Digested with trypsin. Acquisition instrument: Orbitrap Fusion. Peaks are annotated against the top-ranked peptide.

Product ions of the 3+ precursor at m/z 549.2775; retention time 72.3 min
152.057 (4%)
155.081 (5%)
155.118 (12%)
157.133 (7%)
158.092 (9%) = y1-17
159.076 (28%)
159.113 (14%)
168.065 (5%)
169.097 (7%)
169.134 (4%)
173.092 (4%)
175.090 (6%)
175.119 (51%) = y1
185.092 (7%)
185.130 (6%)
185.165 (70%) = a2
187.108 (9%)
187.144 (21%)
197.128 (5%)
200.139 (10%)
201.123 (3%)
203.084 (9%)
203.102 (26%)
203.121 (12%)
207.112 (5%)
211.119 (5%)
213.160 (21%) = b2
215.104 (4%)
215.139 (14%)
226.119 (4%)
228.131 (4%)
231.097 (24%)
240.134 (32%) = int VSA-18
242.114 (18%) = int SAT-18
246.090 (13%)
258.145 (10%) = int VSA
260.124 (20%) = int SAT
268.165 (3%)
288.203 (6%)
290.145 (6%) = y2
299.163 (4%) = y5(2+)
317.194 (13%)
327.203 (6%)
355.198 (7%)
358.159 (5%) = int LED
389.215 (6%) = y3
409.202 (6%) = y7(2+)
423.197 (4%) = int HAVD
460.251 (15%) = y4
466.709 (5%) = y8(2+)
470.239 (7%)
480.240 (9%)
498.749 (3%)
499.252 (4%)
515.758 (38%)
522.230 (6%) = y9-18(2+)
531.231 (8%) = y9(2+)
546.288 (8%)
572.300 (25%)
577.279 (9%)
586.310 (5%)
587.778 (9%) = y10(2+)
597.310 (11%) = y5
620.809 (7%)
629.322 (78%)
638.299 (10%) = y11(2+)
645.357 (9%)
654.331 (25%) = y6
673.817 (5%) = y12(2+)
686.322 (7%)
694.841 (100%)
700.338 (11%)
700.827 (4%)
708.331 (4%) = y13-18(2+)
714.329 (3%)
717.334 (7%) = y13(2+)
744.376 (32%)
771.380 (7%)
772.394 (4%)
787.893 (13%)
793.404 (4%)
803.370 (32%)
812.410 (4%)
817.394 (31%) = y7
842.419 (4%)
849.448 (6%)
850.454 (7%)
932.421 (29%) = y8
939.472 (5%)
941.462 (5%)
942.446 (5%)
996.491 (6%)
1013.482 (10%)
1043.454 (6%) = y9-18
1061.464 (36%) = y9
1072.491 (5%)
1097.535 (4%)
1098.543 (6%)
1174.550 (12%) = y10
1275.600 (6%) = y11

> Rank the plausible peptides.
IVSATLEDYGHAVDR
Confidence: almost certain
Runners-up: none
Probably mixed in: TEMALTGPAAGHDLMK, 3+, precursor 548.27. Ions: b2 231.097, y7 771.380, y8 842.419, y9 939.472, y10 996.491, y11 1097.535